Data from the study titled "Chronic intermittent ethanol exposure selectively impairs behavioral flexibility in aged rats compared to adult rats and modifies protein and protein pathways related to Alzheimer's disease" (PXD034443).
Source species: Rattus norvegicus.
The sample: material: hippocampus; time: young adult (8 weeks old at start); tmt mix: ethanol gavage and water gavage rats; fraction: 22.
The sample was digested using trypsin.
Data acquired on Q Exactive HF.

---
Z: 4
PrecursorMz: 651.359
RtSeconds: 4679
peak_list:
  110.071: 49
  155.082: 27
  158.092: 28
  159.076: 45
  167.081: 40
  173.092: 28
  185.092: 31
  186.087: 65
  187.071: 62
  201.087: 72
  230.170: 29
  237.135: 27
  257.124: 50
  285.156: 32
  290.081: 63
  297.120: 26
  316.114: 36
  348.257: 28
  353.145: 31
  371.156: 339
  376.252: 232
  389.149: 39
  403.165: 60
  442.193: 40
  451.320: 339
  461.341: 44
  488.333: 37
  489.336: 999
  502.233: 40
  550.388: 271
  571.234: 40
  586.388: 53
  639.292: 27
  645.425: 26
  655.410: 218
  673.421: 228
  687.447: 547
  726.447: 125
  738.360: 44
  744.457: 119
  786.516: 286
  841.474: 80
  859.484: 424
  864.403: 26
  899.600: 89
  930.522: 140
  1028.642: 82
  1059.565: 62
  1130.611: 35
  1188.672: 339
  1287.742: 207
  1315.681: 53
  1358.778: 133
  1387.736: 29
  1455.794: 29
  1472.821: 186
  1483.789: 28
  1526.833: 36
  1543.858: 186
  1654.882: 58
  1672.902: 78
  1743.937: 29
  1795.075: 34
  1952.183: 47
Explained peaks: 451.320 = y(1) +K[TMTpro], 550.388 = y(2) +V, 687.447 = y(3) +H, 786.516 = y(4) +V, 899.600 = y(5) +I, 1028.642 = y(6) +E, 1188.672 = y(7) +C[Carbamidomethyl], 1287.742 = y(8) +V, 1358.778 = y(9) +A, 1472.821 = y(10) +N, 1543.858 = y(11) +A, 1672.902 = y(12) +E, 1743.937 = y(13) +A, 376.252 = b(1) +[TMTpro]-A, 489.336 = b(2) +L, 586.388 = b(3) +P, 673.421 = b(4) +S, 744.457 = b(5) +A, 859.484 = b(6) +D, 930.522 = b(7) +A, 1059.565 = b(8) +E, 1130.611 = b(9) +A, 1315.681 = b(11) +NA, 1455.794 = y(10)-NH3, 1526.833 = y(11)-NH3, 1654.882 = y(12)-H2O, 655.410 = b(4)-H2O, 726.447 = b(5)-H2O, 841.474 = b(6)-H2O, 348.257 = a(1), 461.341 = a(2), 645.425 = a(4), 158.092 = internal-AN-CO, 159.076 = internal-SA, 167.081 = internal-PS-H2O, 173.092 = internal-AE-CO, 185.092 = internal-PS, 186.087 = internal-AN, 187.071 = internal-AD, 201.087 = internal-AE, 237.135 = internal-VH, 257.124 = internal-ANA, 285.156 = internal-NAV, 290.081 = internal-C[Carbamidomethyl]E, 316.114 = internal-DAE, 371.156 = internal-PSAD, 389.149 = internal-VC[Carbamidomethyl]E, 403.165 = internal-C[Carbamidomethyl]EI, 442.193 = internal-PSADA, 502.233 = internal-VC[Carbamidomethyl]EI, 571.234 = internal-PSADAE, 110.071 = H immonium
Candidates, best first: {"[TMTpro]-ALPSADAEANAVC[Carbamidomethyl]EIVHVK[TMTpro]": "very high, 99%"}
Molecular formula: C101[13C]14H190N26[15N]4O35S; Bonds covered: 18 of 18; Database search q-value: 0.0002; Source protein: TIAM Rac1 associated GEF 1 (Tiam1, A0ABK0LCY7); Protein positions: 1362-1380; Protein's organism: Rattus norvegicus; Precursor neutral mass: 2601.407 Da